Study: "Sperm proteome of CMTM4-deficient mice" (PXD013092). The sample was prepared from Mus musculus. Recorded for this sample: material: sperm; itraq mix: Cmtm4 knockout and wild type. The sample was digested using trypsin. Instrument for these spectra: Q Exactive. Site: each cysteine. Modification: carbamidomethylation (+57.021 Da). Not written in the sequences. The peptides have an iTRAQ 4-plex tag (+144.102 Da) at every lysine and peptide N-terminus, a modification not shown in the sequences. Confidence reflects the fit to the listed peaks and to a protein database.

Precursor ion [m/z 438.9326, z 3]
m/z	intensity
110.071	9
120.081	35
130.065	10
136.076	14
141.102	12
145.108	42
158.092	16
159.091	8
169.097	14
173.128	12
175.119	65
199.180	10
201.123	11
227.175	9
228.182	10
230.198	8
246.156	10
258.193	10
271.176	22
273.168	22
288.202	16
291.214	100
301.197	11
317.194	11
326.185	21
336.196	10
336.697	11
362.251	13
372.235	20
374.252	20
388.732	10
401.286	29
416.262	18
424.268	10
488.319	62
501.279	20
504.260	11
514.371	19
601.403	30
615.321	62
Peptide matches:
#1 QVENVLSLLR, 99%
Modified residues: only the fixed ones; Error: -2.2 ppm; Intensity explained: 53%; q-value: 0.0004; Source protein: Adenine nucleotide translocase lysine N-methyltransferase (Antkmt, Q501J2); Location: 64-73; Organism: Mus musculus; Stretches of unproven order: none
Fragment annotation: 145.108 = intact tag | 158.092 = y1-NH3 | 173.128 = int(LS-CO) | 175.119 = y1 | 199.180 = int(LL-CO) | 201.123 = int(LS) | 227.175 = int(LL) | 271.176 = y2-NH3 | 273.168 = b1 | 288.202 = y2 | 372.235 = b2 | 401.286 = y3 | 488.319 = y4 | 501.279 = b3 | 601.403 = y5 | 615.321 = b4